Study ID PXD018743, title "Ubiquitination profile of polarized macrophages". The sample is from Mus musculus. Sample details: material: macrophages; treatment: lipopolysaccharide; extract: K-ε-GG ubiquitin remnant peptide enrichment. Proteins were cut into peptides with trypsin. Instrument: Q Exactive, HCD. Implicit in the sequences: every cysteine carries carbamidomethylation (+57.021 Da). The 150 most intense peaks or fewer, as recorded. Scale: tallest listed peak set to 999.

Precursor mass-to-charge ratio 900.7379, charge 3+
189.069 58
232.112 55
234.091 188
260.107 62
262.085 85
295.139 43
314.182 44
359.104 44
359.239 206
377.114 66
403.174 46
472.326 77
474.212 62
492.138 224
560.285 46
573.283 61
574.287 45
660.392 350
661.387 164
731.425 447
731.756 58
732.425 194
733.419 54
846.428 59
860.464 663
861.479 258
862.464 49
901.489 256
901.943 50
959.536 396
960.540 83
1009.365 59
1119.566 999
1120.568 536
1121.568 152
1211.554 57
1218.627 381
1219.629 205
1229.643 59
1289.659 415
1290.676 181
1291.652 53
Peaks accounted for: 359.239 y3 | 472.326 y4 | 660.392 y6 | 731.425 y7 | 860.464 y8 | 959.536 y9 | 1119.566 y10 | 560.285 y10²⁺ | 1218.627 y11 | 1289.659 y12 | 846.428 y14²⁺ | 262.085 b2 | 377.114 b3 | 492.138 b4 | 1009.365 b9 | 1211.554 y21-NH3²⁺ | 359.104 b3-H2O | 234.091 a2 | 189.069 internal-GM | 232.112 internal-VC-CO | 260.107 internal-VC | 314.182 internal-K[+114.0429]A | 403.174 internal-CK[+114.0429] | 474.212 internal-CK[+114.0429]A | 573.283 internal-CK[+114.0429]AV | 574.287 internal-CK[+114.0429]AV isotope | 732.425 y7 isotope | 960.540 y9 isotope | 1120.568 y10 isotope | 1121.568 y10 2nd isotope | 1219.629 y11 isotope
Sequence: CTDDFNGAQCK[+114.0429]AVCVEAGMIALR
Posterior probability: 99%
Chemical formula: C109H178N34O38S4; Theoretical neutral mass: 2699.1924 Da; Error: -0.2 ppm; Backbone bonds with an ion: 13 of 22; Protein match: 26S proteasome regulatory subunit 6A (Psmc3, O88685); Position in protein: 390-412; Protein's organism: Mus musculus; Neutral mass: 2699.192 Da